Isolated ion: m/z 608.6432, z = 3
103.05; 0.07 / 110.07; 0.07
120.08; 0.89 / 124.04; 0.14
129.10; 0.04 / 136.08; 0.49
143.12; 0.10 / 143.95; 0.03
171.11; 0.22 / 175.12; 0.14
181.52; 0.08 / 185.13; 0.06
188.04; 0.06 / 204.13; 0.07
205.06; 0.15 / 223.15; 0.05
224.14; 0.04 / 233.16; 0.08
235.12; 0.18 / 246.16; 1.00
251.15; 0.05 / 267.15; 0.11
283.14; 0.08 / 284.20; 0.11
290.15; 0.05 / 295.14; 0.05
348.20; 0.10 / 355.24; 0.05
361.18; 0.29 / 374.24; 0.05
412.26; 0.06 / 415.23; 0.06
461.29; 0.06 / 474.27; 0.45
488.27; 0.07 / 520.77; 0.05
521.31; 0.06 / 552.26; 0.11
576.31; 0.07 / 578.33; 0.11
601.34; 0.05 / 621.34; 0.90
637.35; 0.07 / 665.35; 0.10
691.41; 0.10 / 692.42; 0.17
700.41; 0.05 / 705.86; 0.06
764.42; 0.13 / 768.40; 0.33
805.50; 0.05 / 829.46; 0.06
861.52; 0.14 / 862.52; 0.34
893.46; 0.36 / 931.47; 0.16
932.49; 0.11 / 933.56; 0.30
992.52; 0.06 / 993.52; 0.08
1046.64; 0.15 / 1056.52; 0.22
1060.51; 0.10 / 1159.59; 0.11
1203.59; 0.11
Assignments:
| m/z | ion |
|---|---|
| 175.12 | y_1 +R |
| 246.16 | y_2 +A |
| 361.18 | y_3 +D |
| 474.27 | y_4 +L |
| 621.34 | y_5 +F |
| 768.40 | y_6 +F |
| 931.47 | y_7 +Y |
| 1060.51 | y_8 +E |
| 1159.59 | y_9 +V |
| 205.06 | b_2 +GM(+15.99) |
| 552.26 | b_5 +LPH |
| 665.35 | b_6 +I |
| 764.42 | b_7 +V |
| 893.46 | b_8 +E |
| 1056.52 | b_9 +Y |
| 1203.59 | b_10 +F |
| 488.27 | b_5-64 |
| 829.46 | b_8-64 |
| 992.52 | b_9-64 |
| 290.15 | a_3 |
| 637.35 | a_6 |
| 223.15 | int(HI-28) |
| 235.12 | int(PH) |
| 251.15 | int(HI) |
| 267.15 | int(FF-28) |
| 295.14 | int(FF) |
| 348.20 | int(LPH) |
| 576.31 | int(PHIVE) |
| 110.07 | H immonium |
| 120.08 | F immonium |
| 136.08 | Y immonium |
Leading candidate: GM(+15.99)LPHIVEYFFLDAR
Posterior probability: 0.99
PTMs: oxidation on M2; Formula: C86H126N20O22S; Matched intensity: 68%; Bond coverage: 11 of 14; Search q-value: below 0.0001; Protein's organism: Toxoplasma gondii; Observed mass: 1822.908 Da

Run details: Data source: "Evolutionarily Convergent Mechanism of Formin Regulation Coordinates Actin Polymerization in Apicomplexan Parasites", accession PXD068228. Organism: Toxoplasma gondii ME49. The sample: strain: ME49; extract: in-gel tryptic digest. Cleavage enzyme: trypsin. MS instrument: Orbitrap Eclipse.